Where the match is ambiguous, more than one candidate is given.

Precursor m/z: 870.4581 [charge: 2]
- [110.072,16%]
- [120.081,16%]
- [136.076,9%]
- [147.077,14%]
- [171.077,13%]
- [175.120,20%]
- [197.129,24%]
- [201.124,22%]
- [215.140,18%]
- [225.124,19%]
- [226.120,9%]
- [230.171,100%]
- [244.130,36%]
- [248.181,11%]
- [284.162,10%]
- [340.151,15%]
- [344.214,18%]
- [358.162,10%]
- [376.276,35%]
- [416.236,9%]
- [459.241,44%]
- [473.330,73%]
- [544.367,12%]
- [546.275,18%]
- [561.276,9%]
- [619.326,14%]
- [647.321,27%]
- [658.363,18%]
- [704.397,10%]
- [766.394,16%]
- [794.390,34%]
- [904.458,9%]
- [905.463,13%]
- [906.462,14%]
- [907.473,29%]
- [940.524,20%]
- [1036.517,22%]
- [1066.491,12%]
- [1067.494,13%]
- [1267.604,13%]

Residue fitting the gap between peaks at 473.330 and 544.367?
With a residue mass of 71.037, alanine (A) matches the gap of 71.037.

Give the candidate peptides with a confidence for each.
* [TMT6plex]-NN[Deamidated]STFLEC[Carbamidomethyl]APK[TMT6plex] - 98%

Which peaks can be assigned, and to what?
230.171 -> tag ion | 473.330 -> y2 | 459.241 -> b2 | 376.276 -> y1 | 794.390 -> b5 | 907.473 -> b6 | 647.321 -> b4 | 1036.517 -> b7 | 344.214 -> b1 | 546.275 -> b3 | 766.394 -> a5 | 120.081 -> imm. F | 619.326 -> a4 | 544.367 -> y3 | 704.397 -> y4

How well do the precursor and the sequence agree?
m/z (calc) = 870.4556; error = +2.9 ppm.